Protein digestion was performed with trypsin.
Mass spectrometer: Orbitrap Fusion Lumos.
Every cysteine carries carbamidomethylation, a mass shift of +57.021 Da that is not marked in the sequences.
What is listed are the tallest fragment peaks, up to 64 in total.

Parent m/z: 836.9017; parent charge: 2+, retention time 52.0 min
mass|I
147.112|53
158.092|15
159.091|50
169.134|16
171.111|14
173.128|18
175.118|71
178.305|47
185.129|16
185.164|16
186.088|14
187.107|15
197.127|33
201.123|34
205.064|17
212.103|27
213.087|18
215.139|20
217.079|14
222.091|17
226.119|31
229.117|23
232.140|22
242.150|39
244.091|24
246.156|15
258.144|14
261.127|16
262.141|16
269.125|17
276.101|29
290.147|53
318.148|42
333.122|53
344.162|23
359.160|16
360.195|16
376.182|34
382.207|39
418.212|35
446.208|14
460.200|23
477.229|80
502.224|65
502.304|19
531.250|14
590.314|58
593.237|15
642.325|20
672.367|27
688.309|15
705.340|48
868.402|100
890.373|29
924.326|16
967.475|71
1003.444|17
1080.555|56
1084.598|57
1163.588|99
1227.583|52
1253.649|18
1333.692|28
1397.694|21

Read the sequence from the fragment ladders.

Given a precursor m/z of 836.9017 and a charge of 2+, the neutral mass equals 1671.789 Da.

Beginning at water plus a proton (19.018), read the y ions from the C-terminus:
y1 147.112: +128.094 = K
y2 262.141: +115.029 = D
y3 376.182: +114.041 = N
y4 477.229: +101.047 = T
y5 590.314: +113.085 = L/I
y6 705.340: +115.026 = D
y7 868.402: +163.062 = Y
y8 967.475: +99.073 = V
y9 1080.555: +113.080 = L/I
y10 1227.583: +147.028 = M(+15.99)
y12 1397.694: +170.111 = maybe A + V, or G + L/I; order not shown
Mass difference, last y ion to MH+: 275.10 = maybe M(+15.99) + Q; order not shown

Reading the b ions from the N-terminus, with a proton (1.007) as the start:
b? 276.101: +275.094 = maybe M(+15.99) + Q; order not shown
b? 333.122: +57.021 = G
b? 446.208: +113.086 = L/I
b? 593.237: +147.029 = M(+15.99)

Together the steps give <gap 275.094>GLM(ox)LVYDLTNDK, with each open stretch written as its mass. Read L as L or I.

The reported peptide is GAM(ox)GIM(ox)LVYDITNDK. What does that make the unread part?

275.094 Da is GAM(ox), whose residues add up to 275.094.
Whole peptide: calculated 1671.785 Da, measured 1671.789.

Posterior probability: 99%
Assigned peaks:
y1: 147.112
b3-CH4SO: 212.103
y2: 262.141
b4-CH4SO: 269.125
b3: 276.101
internal M(ox)GI: 318.148
b4: 333.122
y3-NH3: 359.160
internal M(ox)LV: 360.195
y3: 376.182
b5-CH4SO: 382.207
a5: 418.212
b5: 446.208
y4-NH3: 460.200
y4: 477.229
y5: 590.314
b6: 593.237
b7-CH4SO: 642.325
b7-H2O: 688.309
y6: 705.340
y7: 868.402
y8: 967.475
y9: 1080.555
y10-CH4SO: 1163.588
y10: 1227.583
y12-CH4SO: 1333.692
y12: 1397.694